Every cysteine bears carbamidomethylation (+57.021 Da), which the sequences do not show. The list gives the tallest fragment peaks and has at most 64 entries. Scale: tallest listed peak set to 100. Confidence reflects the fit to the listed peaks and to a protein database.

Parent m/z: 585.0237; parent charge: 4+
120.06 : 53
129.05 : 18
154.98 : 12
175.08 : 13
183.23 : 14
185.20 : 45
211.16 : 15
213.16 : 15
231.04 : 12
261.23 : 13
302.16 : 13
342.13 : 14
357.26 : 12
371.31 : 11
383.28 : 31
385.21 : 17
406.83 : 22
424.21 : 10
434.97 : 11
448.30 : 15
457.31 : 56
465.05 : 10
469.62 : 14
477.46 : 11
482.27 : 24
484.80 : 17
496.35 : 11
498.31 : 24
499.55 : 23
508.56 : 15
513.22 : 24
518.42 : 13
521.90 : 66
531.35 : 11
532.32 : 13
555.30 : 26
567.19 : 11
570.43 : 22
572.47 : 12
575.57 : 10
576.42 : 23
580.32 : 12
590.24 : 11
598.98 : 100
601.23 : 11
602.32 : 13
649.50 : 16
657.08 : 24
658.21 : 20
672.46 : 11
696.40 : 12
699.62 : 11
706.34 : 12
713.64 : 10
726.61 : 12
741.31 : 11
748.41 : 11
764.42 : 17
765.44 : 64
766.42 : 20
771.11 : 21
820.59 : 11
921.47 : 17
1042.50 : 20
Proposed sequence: RFGHNEGDEPGFTQPLMYNK
Confidence: 0.99
Other possibilities: none close
Theoretical neutral mass: 2336.0644 Da; Intensity explained: 45%; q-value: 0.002; Order not shown by the fragments: R1-H4, N5-E6, G7-D8, T13-Q14, P15-L16, N19-K20
What each peak is:
261.23: y2
424.21: y3
555.30: y4
765.44: y6
383.28: y6^2
498.31: b4
741.31: b6
371.31: b6^2
457.31: b8^2
1042.50: b9
521.90: b9^2
570.43: b10^2
598.98: b11^2
672.46: b12^2
748.41: y6-NH3
129.05: y1-H2O or a1
120.06: immonium F
766.42: y6+i

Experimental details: Species listed for the study: Rhizobium sp. Leaf68 and Sphingomonas sp. Leaf257. For digestion, trypsin was used. Spectra from Orbitrap Fusion, fragmentation method HCD. Fragment m/z values are accurate only to about 0.5.